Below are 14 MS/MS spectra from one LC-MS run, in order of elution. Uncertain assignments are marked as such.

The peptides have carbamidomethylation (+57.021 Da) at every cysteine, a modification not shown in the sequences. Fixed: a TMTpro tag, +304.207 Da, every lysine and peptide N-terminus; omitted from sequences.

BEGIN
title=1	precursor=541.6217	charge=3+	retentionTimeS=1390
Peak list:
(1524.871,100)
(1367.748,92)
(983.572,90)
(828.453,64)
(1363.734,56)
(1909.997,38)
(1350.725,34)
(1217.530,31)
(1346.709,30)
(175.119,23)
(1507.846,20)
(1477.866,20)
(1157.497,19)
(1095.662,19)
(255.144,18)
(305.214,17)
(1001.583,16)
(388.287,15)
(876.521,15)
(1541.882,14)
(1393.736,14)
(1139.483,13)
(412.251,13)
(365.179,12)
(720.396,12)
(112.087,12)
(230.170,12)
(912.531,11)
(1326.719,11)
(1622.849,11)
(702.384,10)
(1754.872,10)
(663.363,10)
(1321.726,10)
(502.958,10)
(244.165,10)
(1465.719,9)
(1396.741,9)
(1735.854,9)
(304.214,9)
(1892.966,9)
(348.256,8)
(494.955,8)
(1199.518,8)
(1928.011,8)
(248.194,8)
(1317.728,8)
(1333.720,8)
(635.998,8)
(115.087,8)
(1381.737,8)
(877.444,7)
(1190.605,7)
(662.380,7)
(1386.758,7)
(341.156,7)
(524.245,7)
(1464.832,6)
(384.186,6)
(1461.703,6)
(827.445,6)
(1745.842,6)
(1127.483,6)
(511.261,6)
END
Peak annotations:
m/z 175.119: y1
m/z 304.214: y2^2
m/z 720.396: b4
m/z 702.384: b4-H2O
m/z 1622.849: parent
m/z 112.087: imm R-NH3
m/z 305.214: intact tag
Likeliest peptide: RGSDS[+79.9663]EKR (confidence 0.55); alternatively RGS[+79.9663]DSEKR (confidence 0.30)
Localization is not certain.
Taxon: Rattus norvegicus

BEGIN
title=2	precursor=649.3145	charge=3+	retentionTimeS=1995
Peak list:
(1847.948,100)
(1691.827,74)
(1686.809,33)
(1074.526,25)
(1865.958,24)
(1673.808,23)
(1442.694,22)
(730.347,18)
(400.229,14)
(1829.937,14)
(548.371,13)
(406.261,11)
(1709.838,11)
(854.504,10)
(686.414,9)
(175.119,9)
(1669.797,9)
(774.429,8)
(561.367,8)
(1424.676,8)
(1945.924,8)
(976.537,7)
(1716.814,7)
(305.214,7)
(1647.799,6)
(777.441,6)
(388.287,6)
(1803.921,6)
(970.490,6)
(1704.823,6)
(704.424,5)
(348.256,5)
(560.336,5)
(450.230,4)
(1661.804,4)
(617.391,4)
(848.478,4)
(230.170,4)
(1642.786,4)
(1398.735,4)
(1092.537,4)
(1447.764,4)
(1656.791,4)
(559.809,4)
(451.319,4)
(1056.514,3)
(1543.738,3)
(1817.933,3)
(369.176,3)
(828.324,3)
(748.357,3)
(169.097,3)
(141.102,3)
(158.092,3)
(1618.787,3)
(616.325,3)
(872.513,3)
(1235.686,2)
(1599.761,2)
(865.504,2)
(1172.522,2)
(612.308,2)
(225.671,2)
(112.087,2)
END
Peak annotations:
m/z 175.119: y1
m/z 450.230: y4
m/z 828.324: y7
m/z 406.261: b1
m/z 560.336: b3
m/z 774.429: b5
m/z 559.809: b8^2
m/z 158.092: y1-NH3
m/z 730.347: y7-H3PO4
m/z 1074.526: y10-H3PO4
m/z 1442.694: y14-H3PO4
m/z 1398.735: b11-H3PO4
m/z 1945.924: parent
m/z 369.176: internal PGVD
m/z 112.087: imm R-NH3
m/z 305.214: intact tag
Likeliest peptide: TPGVDSTRPNS[+79.9663]TSSR (confidence 0.85); alternatively something else (confidence 0.15)
Error: -0.5 ppm
Explained intensity: 22%
Taxon: Rattus norvegicus
Order not fixed by the main ion series: P2-G3, V4-D5, S6-R8, P9-S11, T12-S14

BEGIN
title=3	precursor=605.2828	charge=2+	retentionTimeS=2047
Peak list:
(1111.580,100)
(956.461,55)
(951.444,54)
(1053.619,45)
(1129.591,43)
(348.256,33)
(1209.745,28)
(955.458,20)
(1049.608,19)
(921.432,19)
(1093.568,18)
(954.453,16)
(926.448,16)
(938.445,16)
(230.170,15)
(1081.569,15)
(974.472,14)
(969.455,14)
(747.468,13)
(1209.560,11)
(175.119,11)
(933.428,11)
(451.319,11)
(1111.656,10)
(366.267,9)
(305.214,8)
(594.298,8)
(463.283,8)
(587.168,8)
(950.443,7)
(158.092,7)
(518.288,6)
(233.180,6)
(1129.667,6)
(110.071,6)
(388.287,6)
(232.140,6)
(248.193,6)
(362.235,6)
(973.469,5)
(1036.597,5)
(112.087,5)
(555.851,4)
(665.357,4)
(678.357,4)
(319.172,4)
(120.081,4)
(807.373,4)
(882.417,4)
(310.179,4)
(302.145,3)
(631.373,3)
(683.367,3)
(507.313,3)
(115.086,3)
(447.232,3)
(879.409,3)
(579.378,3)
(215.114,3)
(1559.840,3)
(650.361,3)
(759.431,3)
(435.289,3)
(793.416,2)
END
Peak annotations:
m/z 175.119: y1
m/z 232.140: y2
m/z 319.172: y3
m/z 447.232: y4
m/z 594.298: y5
m/z 362.235: b1
m/z 158.092: y1-NH3
m/z 215.114: y2-NH3
m/z 302.145: y3-NH3
m/z 518.288: b3-H3PO4
m/z 665.357: b4-H3PO4
m/z 793.416: b5-H3PO4
m/z 1209.560: parent
m/z 112.087: imm R-NH3
m/z 120.081: imm F
m/z 305.214: intact tag
Likeliest peptide: GSS[+79.9663]FQSGR (confidence 0.60); alternatively GS[+79.9663]SFQSGR (confidence 0.25)
Localization is not certain.
Taxon: Rattus norvegicus

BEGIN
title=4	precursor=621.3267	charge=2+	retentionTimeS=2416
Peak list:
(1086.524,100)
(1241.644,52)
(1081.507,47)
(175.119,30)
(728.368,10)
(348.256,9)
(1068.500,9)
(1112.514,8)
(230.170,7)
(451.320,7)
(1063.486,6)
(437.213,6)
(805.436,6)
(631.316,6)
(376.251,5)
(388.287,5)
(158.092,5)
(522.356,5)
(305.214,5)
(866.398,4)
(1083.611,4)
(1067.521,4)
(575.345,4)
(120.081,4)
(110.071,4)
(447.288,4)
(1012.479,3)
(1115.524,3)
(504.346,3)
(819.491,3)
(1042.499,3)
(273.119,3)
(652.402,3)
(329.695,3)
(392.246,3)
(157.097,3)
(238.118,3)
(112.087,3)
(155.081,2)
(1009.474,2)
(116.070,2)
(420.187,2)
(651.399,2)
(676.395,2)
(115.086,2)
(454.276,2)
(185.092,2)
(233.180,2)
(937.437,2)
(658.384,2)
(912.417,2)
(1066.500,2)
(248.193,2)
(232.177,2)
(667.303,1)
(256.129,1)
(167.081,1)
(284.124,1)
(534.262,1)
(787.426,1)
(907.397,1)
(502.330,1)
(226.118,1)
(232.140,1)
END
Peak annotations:
m/z 175.119: y1
m/z 437.213: y3
m/z 667.303: y5
m/z 866.398: y7
m/z 376.251: b1
m/z 447.288: b2
m/z 575.345: b3
m/z 676.395: b4
m/z 805.436: b5
m/z 1067.521: b7
m/z 158.092: y1-NH3
m/z 273.119: y2-NH3
m/z 420.187: y3-NH3
m/z 658.384: b4-H2O
m/z 787.426: b5-H2O
m/z 348.256: a1
m/z 1241.644: parent
m/z 112.087: imm R-NH3
m/z 120.081: imm F
m/z 305.214: intact tag
Likeliest peptide: AAQTEFDR (confidence 0.99)
Error: +1.3 ppm
Explained intensity: 35%
Taxon: Rattus norvegicus
Order not fixed by the main ion series: F6-D7

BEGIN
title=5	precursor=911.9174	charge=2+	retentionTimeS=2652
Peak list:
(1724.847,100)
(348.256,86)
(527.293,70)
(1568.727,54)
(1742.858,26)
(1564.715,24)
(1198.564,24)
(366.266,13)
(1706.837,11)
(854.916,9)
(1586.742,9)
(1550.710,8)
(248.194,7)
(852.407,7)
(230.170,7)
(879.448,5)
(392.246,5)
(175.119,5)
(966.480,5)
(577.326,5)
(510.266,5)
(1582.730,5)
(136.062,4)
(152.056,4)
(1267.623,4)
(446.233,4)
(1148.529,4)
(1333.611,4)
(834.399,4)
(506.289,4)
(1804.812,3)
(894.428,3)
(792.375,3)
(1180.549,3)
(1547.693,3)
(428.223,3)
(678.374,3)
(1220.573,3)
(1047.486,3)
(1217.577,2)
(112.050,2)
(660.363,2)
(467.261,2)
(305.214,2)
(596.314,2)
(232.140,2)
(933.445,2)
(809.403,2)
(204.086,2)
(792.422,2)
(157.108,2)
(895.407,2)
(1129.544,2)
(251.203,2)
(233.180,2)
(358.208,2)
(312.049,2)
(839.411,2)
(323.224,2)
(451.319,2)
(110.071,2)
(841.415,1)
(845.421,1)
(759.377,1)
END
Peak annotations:
m/z 175.119: y1
m/z 232.140: y2
m/z 527.293: y5
m/z 392.246: b1
m/z 506.289: b2
m/z 577.326: b3
m/z 678.374: b4
m/z 792.422: b5
m/z 879.448: b6
m/z 966.480: b7
m/z 1129.544: b8
m/z 157.108: y1-H2O
m/z 510.266: y5-NH3
m/z 596.314: y6-H3PO4
m/z 759.377: y7-H3PO4
m/z 933.445: y9-H3PO4
m/z 1047.486: y10-H3PO4
m/z 1148.529: y11-H3PO4
m/z 1333.611: y13-H3PO4
m/z 660.363: b4-H2O
m/z 1198.564: b9-H3PO4
m/z 305.214: intact tag
Likeliest peptide: SNATNSSYS[+79.9663]PPTGR (confidence 0.99)
Error: -0.9 ppm
Explained intensity: 27%
Taxon: Rattus norvegicus
Order not fixed by the main ion series: P10-T12

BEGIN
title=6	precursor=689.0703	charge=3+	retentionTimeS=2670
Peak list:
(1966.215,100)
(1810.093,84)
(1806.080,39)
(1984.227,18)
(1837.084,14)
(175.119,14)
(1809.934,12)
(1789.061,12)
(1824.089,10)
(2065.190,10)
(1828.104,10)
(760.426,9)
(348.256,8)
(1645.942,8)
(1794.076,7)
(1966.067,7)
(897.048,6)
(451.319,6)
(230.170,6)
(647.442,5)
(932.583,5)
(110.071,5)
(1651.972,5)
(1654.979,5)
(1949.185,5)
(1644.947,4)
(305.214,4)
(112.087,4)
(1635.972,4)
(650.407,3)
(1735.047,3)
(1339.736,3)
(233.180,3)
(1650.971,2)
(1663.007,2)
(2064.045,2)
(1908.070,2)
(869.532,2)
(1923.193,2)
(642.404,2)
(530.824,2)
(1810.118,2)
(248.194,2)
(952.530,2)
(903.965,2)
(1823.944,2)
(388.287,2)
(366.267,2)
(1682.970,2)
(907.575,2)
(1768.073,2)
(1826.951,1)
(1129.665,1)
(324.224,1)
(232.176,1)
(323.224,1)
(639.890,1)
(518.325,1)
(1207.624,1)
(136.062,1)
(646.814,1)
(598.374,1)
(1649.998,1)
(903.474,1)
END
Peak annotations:
m/z 175.119: y1
m/z 932.583: y5
m/z 530.824: y6^2
m/z 1663.007: b6
m/z 1129.665: y7-H3PO4
m/z 907.575: b3-H3PO4
m/z 518.325: b4-H3PO4^2
m/z 1644.947: b6-H2O
m/z 1645.942: b6-NH3
m/z 897.048: b8-H3PO4^2
m/z 2065.190: parent
m/z 112.087: imm R-NH3
m/z 305.214: intact tag
Likeliest peptide: TKS[+79.9663]QPKLDR (confidence 0.75); alternatively T[+79.9663]KSQPKLDR (confidence 0.15)
Localization is not certain.

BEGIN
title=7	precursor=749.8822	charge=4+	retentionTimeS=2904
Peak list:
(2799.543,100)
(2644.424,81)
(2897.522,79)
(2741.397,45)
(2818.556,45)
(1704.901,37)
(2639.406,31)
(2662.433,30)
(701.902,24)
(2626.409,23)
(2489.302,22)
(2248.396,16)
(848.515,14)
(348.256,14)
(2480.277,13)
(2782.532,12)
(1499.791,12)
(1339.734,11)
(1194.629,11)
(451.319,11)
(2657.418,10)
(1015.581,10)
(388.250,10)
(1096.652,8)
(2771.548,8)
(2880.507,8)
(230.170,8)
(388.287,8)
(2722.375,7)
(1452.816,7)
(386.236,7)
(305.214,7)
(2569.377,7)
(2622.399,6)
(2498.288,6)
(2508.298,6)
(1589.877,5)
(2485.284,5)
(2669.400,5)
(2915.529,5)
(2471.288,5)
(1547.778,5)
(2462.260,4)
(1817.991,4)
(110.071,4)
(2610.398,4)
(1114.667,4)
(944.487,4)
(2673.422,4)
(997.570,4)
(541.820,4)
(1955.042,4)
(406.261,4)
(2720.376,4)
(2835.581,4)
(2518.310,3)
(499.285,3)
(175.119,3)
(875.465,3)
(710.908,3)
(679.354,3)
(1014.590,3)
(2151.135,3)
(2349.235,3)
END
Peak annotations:
m/z 451.319: y1
m/z 875.465: y4
m/z 541.820: b4^2
m/z 1339.734: b6
m/z 1452.816: b7
m/z 1589.877: b8
m/z 1704.901: b9
m/z 1817.991: b10
m/z 1955.042: b11
m/z 944.487: y5-H3PO4
m/z 1194.629: y7-H3PO4
m/z 110.071: imm H
m/z 305.214: intact tag
Likeliest peptide: SKEEQELHDIHS[+79.9663]TRS[+79.9663]K (confidence 0.60); alternatively SKEEQELHDIHS[+79.9663]T[+79.9663]RSK (confidence 0.30); alternatively something else (confidence 0.10)
Localization is not certain.
Taxon: Rattus norvegicus

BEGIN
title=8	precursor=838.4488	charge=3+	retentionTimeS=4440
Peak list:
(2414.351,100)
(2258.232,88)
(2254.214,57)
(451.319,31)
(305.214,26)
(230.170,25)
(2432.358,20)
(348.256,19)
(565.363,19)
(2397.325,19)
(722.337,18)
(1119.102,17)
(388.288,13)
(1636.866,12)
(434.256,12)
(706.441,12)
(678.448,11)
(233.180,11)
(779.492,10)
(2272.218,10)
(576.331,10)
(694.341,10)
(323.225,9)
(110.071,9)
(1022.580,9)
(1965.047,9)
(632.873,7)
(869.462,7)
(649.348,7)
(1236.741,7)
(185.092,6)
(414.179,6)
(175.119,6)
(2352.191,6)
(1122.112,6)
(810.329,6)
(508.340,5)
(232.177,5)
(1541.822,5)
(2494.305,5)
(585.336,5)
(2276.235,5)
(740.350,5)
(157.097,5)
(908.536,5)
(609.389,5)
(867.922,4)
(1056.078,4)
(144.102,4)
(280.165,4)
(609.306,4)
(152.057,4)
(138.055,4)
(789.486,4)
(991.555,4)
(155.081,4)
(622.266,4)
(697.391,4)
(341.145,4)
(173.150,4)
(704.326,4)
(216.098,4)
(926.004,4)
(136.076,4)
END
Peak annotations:
m/z 451.319: y1
m/z 565.363: y2
m/z 678.448: y3
m/z 779.492: y4
m/z 908.536: y5
m/z 1022.580: y6
m/z 434.256: b1
m/z 867.922: b9^2
m/z 991.555: y12-H3PO4^2
m/z 576.331: b5-H3PO4^2
m/z 632.873: b6-H3PO4^2
m/z 697.391: b7-H3PO4^2
m/z 1636.866: b9-H3PO4
m/z 869.462: b10-H3PO4^2
m/z 926.004: b11-H3PO4^2
m/z 1965.047: b12-H3PO4
m/z 305.214: intact tag
Likeliest peptide: ESEKS[+79.9663]LENETLNK (confidence 0.65); alternatively ES[+79.9663]EKSLENETLNK (confidence 0.35)
Localization is not certain.
Taxon: Rattus norvegicus

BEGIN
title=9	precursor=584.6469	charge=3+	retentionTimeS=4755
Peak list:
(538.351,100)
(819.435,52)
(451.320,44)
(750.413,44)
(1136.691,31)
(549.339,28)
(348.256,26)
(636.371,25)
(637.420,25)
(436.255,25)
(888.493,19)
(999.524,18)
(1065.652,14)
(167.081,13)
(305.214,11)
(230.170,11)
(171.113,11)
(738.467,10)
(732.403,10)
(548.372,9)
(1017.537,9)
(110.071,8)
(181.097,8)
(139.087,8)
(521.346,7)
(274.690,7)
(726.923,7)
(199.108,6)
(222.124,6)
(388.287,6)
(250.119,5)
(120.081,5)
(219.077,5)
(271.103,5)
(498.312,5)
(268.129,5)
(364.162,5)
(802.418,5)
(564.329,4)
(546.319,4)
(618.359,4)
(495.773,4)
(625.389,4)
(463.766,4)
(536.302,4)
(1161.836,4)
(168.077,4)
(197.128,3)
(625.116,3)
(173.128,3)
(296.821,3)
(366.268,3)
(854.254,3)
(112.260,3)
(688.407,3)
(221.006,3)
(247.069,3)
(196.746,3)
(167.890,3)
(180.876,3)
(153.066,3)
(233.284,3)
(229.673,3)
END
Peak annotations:
m/z 451.320: y1
m/z 538.351: y2
m/z 637.420: y3
m/z 738.467: y4
m/z 436.255: b1
m/z 549.339: b2
m/z 636.371: b3
m/z 750.413: b4
m/z 618.359: b3-H2O
m/z 732.403: b4-H2O
m/z 819.435: b5-H3PO4
m/z 1017.537: b7-H3PO4
m/z 521.346: a2
m/z 171.113: internal PT-CO
m/z 181.097: internal PT-H2O
m/z 199.108: internal PT
m/z 305.214: intact tag
Likeliest peptide: MLSNS[+79.9663]PTVSK (confidence 0.99)
Error: +0.2 ppm
Explained intensity: 58%
Taxon: Rattus norvegicus
Order not fixed by the main ion series: S5-P6

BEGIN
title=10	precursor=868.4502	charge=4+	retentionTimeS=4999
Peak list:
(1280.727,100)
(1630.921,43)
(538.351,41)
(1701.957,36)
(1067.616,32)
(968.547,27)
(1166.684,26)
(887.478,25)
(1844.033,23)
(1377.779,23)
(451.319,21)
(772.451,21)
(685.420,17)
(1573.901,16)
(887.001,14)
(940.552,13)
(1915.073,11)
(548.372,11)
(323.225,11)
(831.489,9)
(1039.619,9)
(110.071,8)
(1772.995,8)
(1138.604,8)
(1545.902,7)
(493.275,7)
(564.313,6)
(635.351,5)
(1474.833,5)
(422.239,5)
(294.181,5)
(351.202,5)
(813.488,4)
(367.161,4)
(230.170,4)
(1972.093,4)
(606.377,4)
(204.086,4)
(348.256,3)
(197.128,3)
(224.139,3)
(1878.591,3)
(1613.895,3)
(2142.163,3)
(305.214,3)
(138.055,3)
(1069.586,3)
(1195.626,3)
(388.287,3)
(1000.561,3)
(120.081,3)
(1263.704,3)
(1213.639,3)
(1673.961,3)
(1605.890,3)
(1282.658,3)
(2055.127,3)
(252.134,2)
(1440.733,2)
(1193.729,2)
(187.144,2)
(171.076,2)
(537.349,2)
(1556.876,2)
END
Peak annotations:
m/z 451.319: y1
m/z 538.351: y2
m/z 685.420: y3
m/z 772.451: y4
m/z 887.478: y5
m/z 1000.561: y6
m/z 606.377: b3
m/z 831.489: b5
m/z 968.547: b6
m/z 1067.616: b7
m/z 1166.684: b8
m/z 1280.727: b9
m/z 1377.779: b10
m/z 1474.833: b11
m/z 1573.901: b12
m/z 1630.921: b13
m/z 1701.957: b14
m/z 1772.995: b15
m/z 887.001: b15^2
m/z 1844.033: b16
m/z 1915.073: b17
m/z 1972.093: b18
m/z 1069.586: y7-H3PO4
m/z 1213.639: y9-H3PO4
m/z 1263.704: b9-NH3
m/z 1556.876: b12-NH3
m/z 1613.895: b13-NH3
m/z 2055.127: b19-H2O
m/z 2142.163: b20-H2O
m/z 940.552: a6
m/z 1039.619: a7
m/z 1545.902: a12
m/z 1673.961: a14
m/z 197.128: internal PV
m/z 294.181: internal PPV
m/z 351.202: internal PPVG
m/z 422.239: internal PPVGA
m/z 493.275: internal PPVGAA
m/z 110.071: imm H
m/z 120.081: imm F
m/z 305.214: intact tag
Likeliest peptide: TSLPQHVVNPPVGAAAAGTSGSS[+79.9663]LDSFSK (confidence 0.55); alternatively TSLPQHVVNPPVGAAAAGTSGS[+79.9663]SLDSFSK (confidence 0.20); alternatively TSLPQHVVNPPVGAAAAGTS[+79.9663]GSSLDSFSK (confidence 0.10); alternatively TSLPQHVVNPPVGAAAAGT[+79.9663]SGSSLDSFSK (confidence 0.10)
Localization is not certain.
Taxon: Rattus norvegicus

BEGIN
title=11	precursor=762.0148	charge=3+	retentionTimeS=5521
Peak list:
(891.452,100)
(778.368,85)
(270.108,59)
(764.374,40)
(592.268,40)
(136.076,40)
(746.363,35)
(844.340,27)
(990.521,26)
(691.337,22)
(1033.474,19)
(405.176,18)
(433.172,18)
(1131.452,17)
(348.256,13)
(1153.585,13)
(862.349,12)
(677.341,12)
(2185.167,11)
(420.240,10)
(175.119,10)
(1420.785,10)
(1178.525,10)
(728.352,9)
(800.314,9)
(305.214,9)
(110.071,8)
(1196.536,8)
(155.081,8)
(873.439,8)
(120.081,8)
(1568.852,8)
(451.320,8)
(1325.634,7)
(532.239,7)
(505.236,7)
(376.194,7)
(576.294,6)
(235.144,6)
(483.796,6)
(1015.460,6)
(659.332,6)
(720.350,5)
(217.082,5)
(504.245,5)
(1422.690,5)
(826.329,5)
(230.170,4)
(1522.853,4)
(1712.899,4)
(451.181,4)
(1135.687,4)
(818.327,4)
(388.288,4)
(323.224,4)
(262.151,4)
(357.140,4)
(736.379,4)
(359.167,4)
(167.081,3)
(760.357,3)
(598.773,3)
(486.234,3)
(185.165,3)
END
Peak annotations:
m/z 175.119: y1
m/z 262.151: y2
m/z 376.194: y3
m/z 505.236: y4
m/z 592.268: y5
m/z 691.337: y6
m/z 778.368: y7
m/z 891.452: y8
m/z 990.521: y9
m/z 1153.585: y10
m/z 1325.634: y12
m/z 1422.690: y13
m/z 420.240: b1
m/z 862.349: b5
m/z 1131.452: b8
m/z 359.167: y3-NH3
m/z 760.357: y7-H2O
m/z 873.439: y8-H2O
m/z 746.363: y14-H2O^2
m/z 576.294: b3-H3PO4
m/z 677.341: b4-H3PO4
m/z 764.374: b5-H3PO4
m/z 844.340: b5-H2O
m/z 1033.474: b8-H3PO4
m/z 1196.536: b9-H3PO4
m/z 155.081: internal PG
m/z 217.082: internal SE
m/z 270.108: internal PGD
m/z 357.140: internal SPGD
m/z 433.172: internal PGDY
m/z 532.239: internal PGDYV
m/z 136.076: imm Y
m/z 305.214: intact tag
Likeliest peptide: DSS[+79.9663]TSPGDYVLSVSENSR (confidence 0.40); alternatively DS[+79.9663]STSPGDYVLSVSENSR (confidence 0.35); alternatively DSSTS[+79.9663]PGDYVLSVSENSR (confidence 0.20)
Localization is not certain.
Taxon: Rattus norvegicus

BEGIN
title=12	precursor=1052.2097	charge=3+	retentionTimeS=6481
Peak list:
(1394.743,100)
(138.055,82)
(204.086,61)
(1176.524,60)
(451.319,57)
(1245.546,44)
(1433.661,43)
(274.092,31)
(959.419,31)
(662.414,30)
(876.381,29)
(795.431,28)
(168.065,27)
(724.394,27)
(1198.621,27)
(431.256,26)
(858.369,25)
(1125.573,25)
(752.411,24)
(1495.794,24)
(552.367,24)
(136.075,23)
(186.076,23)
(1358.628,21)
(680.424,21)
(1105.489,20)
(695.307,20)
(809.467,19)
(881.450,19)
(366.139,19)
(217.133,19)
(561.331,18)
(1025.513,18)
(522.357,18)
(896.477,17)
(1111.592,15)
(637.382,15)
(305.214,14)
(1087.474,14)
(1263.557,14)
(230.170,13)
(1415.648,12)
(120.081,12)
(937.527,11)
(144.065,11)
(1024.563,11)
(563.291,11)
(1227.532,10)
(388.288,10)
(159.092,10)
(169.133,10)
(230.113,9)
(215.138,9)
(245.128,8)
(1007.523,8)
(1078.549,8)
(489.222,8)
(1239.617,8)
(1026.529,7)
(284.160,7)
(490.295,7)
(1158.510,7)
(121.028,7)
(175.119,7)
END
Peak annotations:
m/z 451.319: y1
m/z 552.367: y2
m/z 680.424: y3
m/z 809.467: y4
m/z 937.527: y5
m/z 1024.563: y6
m/z 1111.592: y7
m/z 1198.621: y8
m/z 1394.743: y10
m/z 1495.794: y11
m/z 876.381: b5
m/z 1105.489: b7
m/z 1176.524: b8
m/z 1263.557: b9
m/z 1433.661: b11
m/z 662.414: y3-H2O
m/z 431.256: b2-H3PO4
m/z 695.307: b4-H2O
m/z 858.369: b5-H2O
m/z 959.419: b6-H2O
m/z 1087.474: b7-H2O
m/z 1078.549: b8-H3PO4
m/z 1158.510: b8-H2O
m/z 1245.546: b9-H2O
m/z 1358.628: b10-H2O
m/z 1415.648: b11-H2O
m/z 215.138: internal LT
m/z 230.113: internal TQ
m/z 284.160: internal PVS
m/z 136.075: imm Y
m/z 305.214: intact tag
Likeliest peptide: GS[+79.9663]PSYTQASLGLLTPVSSSQEQTK (confidence 0.98)
Error: -0.6 ppm
Explained intensity: 56%
Taxon: Rattus norvegicus
Order not fixed by the main ion series: G1-Y5, T6-Q7, L10-G11, P15-V16

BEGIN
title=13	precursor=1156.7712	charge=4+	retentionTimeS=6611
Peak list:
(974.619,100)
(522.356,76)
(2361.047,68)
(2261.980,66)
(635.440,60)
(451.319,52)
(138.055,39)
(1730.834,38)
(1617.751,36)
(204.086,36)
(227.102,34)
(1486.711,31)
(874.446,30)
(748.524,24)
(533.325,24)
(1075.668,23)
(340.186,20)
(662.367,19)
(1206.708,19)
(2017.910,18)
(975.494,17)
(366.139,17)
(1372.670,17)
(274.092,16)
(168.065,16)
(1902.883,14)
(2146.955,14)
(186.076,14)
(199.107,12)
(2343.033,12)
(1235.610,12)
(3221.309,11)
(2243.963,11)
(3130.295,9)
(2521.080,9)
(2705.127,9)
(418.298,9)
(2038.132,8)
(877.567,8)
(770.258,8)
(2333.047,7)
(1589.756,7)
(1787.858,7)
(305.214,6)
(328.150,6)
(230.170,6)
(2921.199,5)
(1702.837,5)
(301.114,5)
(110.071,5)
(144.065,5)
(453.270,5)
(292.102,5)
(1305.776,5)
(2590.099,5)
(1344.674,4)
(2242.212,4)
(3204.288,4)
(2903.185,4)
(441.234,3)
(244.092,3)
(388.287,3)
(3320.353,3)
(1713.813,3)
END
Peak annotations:
m/z 451.319: y1
m/z 522.356: y2
m/z 635.440: y3
m/z 748.524: y4
m/z 877.567: y5
m/z 974.619: y6
m/z 1075.668: y7
m/z 1206.708: y8
m/z 1305.776: y9
m/z 418.298: b1
m/z 533.325: b2
m/z 662.367: b3
m/z 874.446: b5
m/z 975.494: b6
m/z 1235.610: b8
m/z 1372.670: b9
m/z 1486.711: b10
m/z 1617.751: b11
m/z 1730.834: b12
m/z 1787.858: b13
m/z 1902.883: b14
m/z 2017.910: b15
m/z 2146.955: b16
m/z 2261.980: b17
m/z 2361.047: b18
m/z 2521.080: b19
m/z 1713.813: b12-NH3
m/z 2243.963: b17-H2O
m/z 2343.033: b18-H2O
m/z 2590.099: b20-H3PO4
m/z 2705.127: b21-H3PO4
m/z 2921.199: b23-H3PO4
m/z 3221.309: b26-H3PO4
m/z 3320.353: b27-H3PO4
m/z 1344.674: a9
m/z 1589.756: a11
m/z 1702.837: a12
m/z 2333.047: a18
m/z 199.107: internal TP
m/z 227.102: internal EP
m/z 244.092: internal NE
m/z 301.114: internal EGN
m/z 328.150: internal TPE
m/z 340.186: internal PEI
m/z 441.234: internal TPEI
m/z 453.270: internal PEIL
m/z 110.071: imm H
m/z 305.214: intact tag
Likeliest peptide: IDEPDTPYHNMIGDDEDVCS[+79.9663]DSEGNEVMTPEILAK (confidence 0.75); alternatively IDEPDTPYHNMIGDDEDVCSDS[+79.9663]EGNEVMTPEILAK (confidence 0.25)
Localization is not certain.
Taxon: Rattus norvegicus

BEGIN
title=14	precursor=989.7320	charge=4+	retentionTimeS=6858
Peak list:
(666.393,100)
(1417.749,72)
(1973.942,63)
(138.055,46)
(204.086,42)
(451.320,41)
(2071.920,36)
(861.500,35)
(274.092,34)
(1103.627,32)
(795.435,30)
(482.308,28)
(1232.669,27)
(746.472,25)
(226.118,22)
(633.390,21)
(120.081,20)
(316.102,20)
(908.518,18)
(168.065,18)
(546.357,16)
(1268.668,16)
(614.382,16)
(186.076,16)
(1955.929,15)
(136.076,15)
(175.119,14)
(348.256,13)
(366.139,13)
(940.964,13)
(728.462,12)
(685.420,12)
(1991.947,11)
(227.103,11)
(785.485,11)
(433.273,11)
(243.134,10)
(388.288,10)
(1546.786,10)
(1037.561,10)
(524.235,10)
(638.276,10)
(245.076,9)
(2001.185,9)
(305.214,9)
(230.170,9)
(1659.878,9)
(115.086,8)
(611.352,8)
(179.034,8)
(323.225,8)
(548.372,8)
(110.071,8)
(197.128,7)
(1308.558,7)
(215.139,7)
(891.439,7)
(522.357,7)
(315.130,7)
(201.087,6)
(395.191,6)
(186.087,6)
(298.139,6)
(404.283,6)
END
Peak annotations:
m/z 175.119: y1
m/z 482.308: y4
m/z 666.393: y6
m/z 795.435: y7
m/z 908.518: y8
m/z 1037.561: y9
m/z 2071.920: y18
m/z 433.273: b1
m/z 546.357: b2
m/z 633.390: b3
m/z 746.472: b4
m/z 861.500: b5
m/z 1103.627: b7
m/z 1232.669: b8
m/z 1417.749: b10
m/z 1546.786: b11
m/z 1659.878: b12
m/z 1973.942: y18-H3PO4
m/z 728.462: b4-H2O
m/z 186.087: internal NA
m/z 201.087: internal AE
m/z 215.139: internal EL-CO
m/z 226.118: internal PQ
m/z 227.103: internal PE
m/z 243.134: internal EL
m/z 245.076: internal DE
m/z 298.139: internal PEA
m/z 315.130: internal ENA
m/z 395.191: internal PPEA
m/z 524.235: internal PPEAE
m/z 638.276: internal PPEAEN
m/z 305.214: intact tag
Likeliest peptide: QISIDELENAELPQPPEAENS[+79.9663]TEELEPSPPLR (confidence 0.65); alternatively QISIDELENAELPQPPEAENST[+79.9663]EELEPSPPLR (confidence 0.35)
Localization is not certain.

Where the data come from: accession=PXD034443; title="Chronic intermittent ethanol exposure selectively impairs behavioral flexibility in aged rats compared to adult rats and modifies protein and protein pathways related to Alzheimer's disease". Species of origin: Rattus norvegicus. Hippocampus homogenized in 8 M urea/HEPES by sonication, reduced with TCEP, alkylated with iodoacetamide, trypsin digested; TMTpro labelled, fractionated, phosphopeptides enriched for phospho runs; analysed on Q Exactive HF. Sample details: material: hippocampus; time: aged (70 weeks old at start); extract: phosphopeptide enrichment; tmt mix: ethanol gavage and water gavage rats; fraction: 5. The digesting enzyme was trypsin. The instrument used was Q Exactive HF.